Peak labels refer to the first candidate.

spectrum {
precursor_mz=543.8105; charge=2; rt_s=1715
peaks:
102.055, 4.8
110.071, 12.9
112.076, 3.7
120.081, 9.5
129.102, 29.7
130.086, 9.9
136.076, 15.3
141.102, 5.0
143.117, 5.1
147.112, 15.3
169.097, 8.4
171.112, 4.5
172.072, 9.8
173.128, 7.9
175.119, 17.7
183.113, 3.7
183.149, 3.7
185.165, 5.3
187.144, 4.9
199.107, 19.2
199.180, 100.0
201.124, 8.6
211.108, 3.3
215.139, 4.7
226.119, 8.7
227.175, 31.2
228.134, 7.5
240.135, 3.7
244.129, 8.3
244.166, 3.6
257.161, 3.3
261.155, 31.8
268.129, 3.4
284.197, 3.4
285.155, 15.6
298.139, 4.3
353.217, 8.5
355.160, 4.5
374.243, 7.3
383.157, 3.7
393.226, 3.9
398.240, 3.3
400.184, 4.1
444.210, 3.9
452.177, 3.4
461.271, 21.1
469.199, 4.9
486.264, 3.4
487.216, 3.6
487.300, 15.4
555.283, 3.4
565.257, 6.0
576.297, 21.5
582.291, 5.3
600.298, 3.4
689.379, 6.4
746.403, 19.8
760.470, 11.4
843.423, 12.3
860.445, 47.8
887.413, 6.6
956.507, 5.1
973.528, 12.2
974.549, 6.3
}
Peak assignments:
* 147.112 = y1 +K
* 261.155 = y2 +N
* 374.243 = y3 +I
* 461.271 = y4 +S
* 576.297 = y5 +D
* 689.379 = y6 +I
* 746.403 = y7 +G
* 860.445 = y8 +N
* 973.528 = y9 +L
* 227.175 = b2 +IL
* 398.240 = b4 +NG
* 129.102 = y1-H2O
* 130.086 = y1-NH3
* 244.129 = y2-NH3
* 843.423 = y8-NH3
* 956.507 = y9-NH3
* 199.180 = a2
* 143.117 = internal GI-CO
* 171.112 = internal GI
* 172.072 = internal NG
* 173.128 = internal SI-CO
* 183.113 = internal SI-H2O
* 201.124 = internal SI
* 228.134 = internal LN
* 285.155 = internal LNG
* 400.184 = internal NGID
Suggested sequence: ILNGIDSINK
How sure: high
Could also be: nothing close
Modifications: none | Intensity explained: 65% | Bonds covered: 9 of 9 | Source protein: Structural maintenance of chromosomes protein 3 (SMC3, Q9UQE7) | Protein's organism: Homo sapiens | Measured neutral mass: 1085.606 Da

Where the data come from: The sample originates from Homo sapiens. Recorded for this sample: run type: fraction series; strain: MHCC97H; material: cells; health: hepatocellular carcinoma; method: Q Exactive, data-dependent LC-MS/MS. Fragmented by HCD.